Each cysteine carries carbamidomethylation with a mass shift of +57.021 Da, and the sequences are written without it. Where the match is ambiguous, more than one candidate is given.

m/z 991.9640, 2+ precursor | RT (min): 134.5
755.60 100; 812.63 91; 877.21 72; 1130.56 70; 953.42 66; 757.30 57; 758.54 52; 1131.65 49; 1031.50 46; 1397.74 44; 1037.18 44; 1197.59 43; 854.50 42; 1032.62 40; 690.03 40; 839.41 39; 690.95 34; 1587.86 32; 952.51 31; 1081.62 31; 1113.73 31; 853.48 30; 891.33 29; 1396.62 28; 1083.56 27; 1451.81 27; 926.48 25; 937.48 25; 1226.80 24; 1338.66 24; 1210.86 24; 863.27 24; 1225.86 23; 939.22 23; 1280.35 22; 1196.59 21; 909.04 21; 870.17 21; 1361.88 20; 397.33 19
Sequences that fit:
- DTMNALQEGAVETLLCFA (possible)
Measured neutral mass: 1981.913 Da
Fragment annotation:
y3+: 397.33
b7-NH3+: 757.30
y7+: 853.48
y8+: 952.51
b10+: 1031.50
b11+: 1130.56
b11+ isotope: 1131.65

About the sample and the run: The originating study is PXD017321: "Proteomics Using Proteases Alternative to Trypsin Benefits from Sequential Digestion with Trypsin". Material from Schizosaccharomyces pombe OY26 was analysed. Instrument: LTQ Orbitrap Elite, CID. Fragments were measured at unit resolution, so match them within 0.5 m/z.